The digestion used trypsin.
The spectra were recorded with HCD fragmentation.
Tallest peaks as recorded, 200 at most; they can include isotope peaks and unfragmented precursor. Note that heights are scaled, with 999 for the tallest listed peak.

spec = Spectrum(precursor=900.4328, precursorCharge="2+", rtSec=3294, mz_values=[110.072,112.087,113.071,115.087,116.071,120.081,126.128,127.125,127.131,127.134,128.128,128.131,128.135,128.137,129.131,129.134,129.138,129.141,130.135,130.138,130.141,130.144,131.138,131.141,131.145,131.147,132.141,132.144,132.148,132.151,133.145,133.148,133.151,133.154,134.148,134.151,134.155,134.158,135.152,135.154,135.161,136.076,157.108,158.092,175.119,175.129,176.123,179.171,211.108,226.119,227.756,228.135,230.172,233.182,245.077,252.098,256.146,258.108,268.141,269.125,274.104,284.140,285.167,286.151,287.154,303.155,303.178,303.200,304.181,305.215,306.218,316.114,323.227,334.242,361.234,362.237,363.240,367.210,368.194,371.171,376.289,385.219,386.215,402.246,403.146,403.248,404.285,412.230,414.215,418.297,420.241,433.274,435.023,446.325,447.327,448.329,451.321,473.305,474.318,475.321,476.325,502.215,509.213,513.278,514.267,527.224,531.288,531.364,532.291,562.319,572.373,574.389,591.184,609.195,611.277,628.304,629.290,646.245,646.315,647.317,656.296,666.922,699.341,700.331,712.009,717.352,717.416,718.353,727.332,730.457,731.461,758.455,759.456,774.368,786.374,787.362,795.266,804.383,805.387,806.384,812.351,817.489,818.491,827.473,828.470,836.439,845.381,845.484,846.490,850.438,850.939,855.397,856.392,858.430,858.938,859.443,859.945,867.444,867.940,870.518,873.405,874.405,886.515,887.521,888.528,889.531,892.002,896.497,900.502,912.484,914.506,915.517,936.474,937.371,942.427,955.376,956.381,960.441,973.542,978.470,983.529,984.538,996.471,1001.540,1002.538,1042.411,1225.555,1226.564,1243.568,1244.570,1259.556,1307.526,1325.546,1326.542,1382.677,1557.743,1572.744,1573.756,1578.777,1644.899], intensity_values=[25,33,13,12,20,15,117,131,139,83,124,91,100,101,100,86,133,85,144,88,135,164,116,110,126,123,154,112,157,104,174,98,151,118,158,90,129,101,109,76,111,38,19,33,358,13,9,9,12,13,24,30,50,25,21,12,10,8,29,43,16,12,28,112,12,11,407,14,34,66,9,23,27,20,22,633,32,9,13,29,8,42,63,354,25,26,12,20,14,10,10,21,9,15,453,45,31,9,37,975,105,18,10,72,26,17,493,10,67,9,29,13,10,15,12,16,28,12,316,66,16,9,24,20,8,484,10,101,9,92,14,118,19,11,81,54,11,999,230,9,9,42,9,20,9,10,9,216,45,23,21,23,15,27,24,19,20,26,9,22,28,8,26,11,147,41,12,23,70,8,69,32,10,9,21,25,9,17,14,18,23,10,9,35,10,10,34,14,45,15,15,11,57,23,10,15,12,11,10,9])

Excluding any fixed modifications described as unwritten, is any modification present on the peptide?
Yes. On the peptide: a TMTpro tag on the N-terminus and trioxidation on C6.

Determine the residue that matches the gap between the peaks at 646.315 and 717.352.
Between the peaks lies a gap of 71.037, matching alanine (A), for which the residue mass is 71.037.

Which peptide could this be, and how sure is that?
1. (+304.21)-GLPWSC(+47.98)SADEVQR (0.90)

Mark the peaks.
y1 175.119
y2 303.178
y3 402.246
y4 531.288
y5 646.315
y6 717.352
y7 804.383
y8 955.376
y9 1042.411
y11 1325.546
b1 362.237
b2 475.321
b3 572.373
b4 758.455
b5 845.484
b6 996.471
y1-H2O 157.108
y1-NH3 158.092
y2-H2O 285.167
y2-NH3 286.151
y3-NH3 385.219
y4-H2O 513.278
y4-NH3 514.267
y5-H2O 628.304
y5-NH3 629.290
y6-H2O 699.341
y6-NH3 700.331
y7-H2O 786.374
y7-NH3 787.362
y8-H2O 937.371
y11-H2O 1307.526
b5-H2O 827.473
b6-H2O 978.470
a1 334.242
a2 447.327
a4 730.457
a5 817.489
int VQ 228.135
int DE 245.077
int PW-CO 256.146
int SAD 274.104
int PW 284.140
int ADE 316.114
int PWS 371.171
int SADE 403.146
int PWSC(+47.98)S 609.195
immonium R-NH3 112.087
cleaved tag 305.215
reporter 126.128
reporter 127.125
reporter 127.131
reporter 127.134
reporter 128.128
reporter 128.131
reporter 128.135
reporter 128.137
reporter 129.131
reporter 129.134
reporter 129.138
reporter 129.141
reporter 130.135
reporter 130.138
reporter 130.141
reporter 130.144
reporter 131.138
reporter 131.141
reporter 131.145
reporter 131.147
reporter 132.141
reporter 132.144
reporter 132.148
reporter 132.151
reporter 133.145
reporter 133.148
reporter 133.151
reporter 133.154
reporter 134.148
reporter 134.151
reporter 134.155
reporter 134.158
reporter 135.152
reporter 135.154
reporter 135.161
y1 isotope 176.123
y2-NH3 isotope 287.154
y2 isotope 304.181
cleaved tag isotope 306.218
b1 isotope 363.240
y3 isotope 403.248
a2 isotope 448.329
b2 isotope 476.325
y4 isotope 532.291
y5 isotope 647.317
y6 isotope 718.353
a4 isotope 731.461
b4 isotope 759.456
y7 isotope 805.387
y7 2nd isotope 806.384
a5 isotope 818.491
b5-H2O isotope 828.470
b5 isotope 846.490
y8 isotope 956.381
y11 isotope 1326.542

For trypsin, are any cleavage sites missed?
None present.